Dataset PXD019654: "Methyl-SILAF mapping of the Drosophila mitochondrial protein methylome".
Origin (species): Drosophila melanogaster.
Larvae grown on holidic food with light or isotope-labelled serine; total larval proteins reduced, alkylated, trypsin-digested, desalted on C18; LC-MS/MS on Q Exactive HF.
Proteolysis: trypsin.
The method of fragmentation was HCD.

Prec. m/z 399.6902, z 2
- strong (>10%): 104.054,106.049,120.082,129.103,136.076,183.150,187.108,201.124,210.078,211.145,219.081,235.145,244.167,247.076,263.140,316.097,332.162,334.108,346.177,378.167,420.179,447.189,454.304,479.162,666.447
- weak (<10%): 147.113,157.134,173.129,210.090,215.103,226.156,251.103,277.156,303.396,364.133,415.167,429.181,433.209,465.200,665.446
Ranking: unknown
Neutral mass: 797.366 Da